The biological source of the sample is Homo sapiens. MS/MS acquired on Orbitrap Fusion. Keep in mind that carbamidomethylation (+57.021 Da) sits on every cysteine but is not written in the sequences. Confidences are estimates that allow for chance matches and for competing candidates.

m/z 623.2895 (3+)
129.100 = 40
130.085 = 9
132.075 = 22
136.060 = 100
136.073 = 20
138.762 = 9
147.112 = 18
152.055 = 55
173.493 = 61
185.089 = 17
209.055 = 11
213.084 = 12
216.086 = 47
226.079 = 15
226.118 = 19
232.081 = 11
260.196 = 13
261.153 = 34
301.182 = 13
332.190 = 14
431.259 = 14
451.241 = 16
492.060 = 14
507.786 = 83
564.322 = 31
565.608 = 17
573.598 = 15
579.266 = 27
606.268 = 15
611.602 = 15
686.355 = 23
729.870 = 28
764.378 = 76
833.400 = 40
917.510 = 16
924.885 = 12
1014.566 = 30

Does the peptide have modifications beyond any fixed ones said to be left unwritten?
Yes. Reportable: phosphorylation on S3.

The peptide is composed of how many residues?
It has 16 residues.

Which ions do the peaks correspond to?
129.10 -> y1-H2O, 130.09 -> y1-NH3, 147.11 -> y1, 226.08 -> b2-NH3, 261.15 -> y2, 332.19 -> y3, 431.26 -> y4, 451.24 -> y8^2+, 507.79 -> y9^2+, 564.32 -> y10^2+, 606.27 -> b11-H3PO4^2+, 686.36 -> y12^2+, 729.87 -> y13^2+, 764.38 -> y14-H3PO4^2+, 1014.57 -> y9

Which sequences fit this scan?
NQS(+79.97)SEDILRDAQVANK 85% / NQSS(+79.97)EDILRDAQVANK 15%
The doubt is over which residue is modified.

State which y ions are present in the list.
y1, y2, y3, y4, y8, y9, y10, y12 and y13.

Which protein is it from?
Apoptosis-stimulating of p53 protein 2 (TP53BP2, Q13625), residues 478 to 493.

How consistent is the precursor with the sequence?
The error is -0.3 ppm, given a calculated m/z of 623.2897.